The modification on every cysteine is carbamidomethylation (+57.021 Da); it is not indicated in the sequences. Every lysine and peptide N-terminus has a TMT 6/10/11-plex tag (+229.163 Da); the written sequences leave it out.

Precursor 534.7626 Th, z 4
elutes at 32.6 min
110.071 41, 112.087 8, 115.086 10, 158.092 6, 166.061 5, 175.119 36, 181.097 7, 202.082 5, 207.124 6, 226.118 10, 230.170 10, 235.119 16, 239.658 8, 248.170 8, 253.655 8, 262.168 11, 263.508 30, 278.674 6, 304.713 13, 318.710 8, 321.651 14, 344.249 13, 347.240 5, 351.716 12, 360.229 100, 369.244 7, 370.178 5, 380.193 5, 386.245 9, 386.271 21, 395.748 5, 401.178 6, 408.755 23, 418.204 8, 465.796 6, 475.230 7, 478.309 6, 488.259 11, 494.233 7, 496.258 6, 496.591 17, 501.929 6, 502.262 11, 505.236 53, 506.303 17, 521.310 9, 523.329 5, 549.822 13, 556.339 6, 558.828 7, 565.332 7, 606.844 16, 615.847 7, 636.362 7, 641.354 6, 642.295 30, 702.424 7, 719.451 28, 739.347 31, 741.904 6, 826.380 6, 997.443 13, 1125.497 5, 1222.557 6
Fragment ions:
360.229 → b4-H3PO4++
505.236 → y4
110.071 → immonium H
175.119 → y1
739.347 → y6
642.295 → y5
719.451 → b4-H3PO4
408.755 → b5-H3PO4++
386.271 → b1
506.303 → b2-NH3
235.119 → int(PH)
606.844 → b9-H3PO4++
321.651 → y5++
997.443 → y9
549.822 → b8-H3PO4++
262.168 → b2++
226.118 → int(PQ)
230.170 → whole tag
521.310 → b7-H3PO4++
318.710 → b3++
253.655 → b2-NH3++
418.204 → y3
112.087 → immonium R-NH3
494.233 → int(PPQGN)
826.380 → y7
1222.557 → y11
158.092 → y1-NH3
401.178 → y3-NH3
207.124 → int(PH-CO)
370.178 → y6++
523.329 → b2
1125.497 → y10
202.082 → int(NS)
380.193 → int(PPQG)
Interpretation: RHLT[+79.9663]PPQGNSPHSNER
Match confidence: very high, 99%
Modified residues: phosphorylation on T4
Formula: C83[13C]4H140N30[15N]O30P
Calculated mass: 2135.0225 Da
Bond coverage: 12 of 15
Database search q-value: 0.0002
From protein: Protein Shroom3 (SHROOM3, Q8TF72)
Residues: 573-588
Species: Homo sapiens
Residues the ladder does not order: T4-P5, G8-N9, N14-E15

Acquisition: Species sampled: Homo sapiens. The sample: strain: HuCCT1; material: biliary tract cancer cells; extract: IMAC phosphopeptide enrichment. Digestion of the proteins employed trypsin. Acquisition instrument: Q Exactive.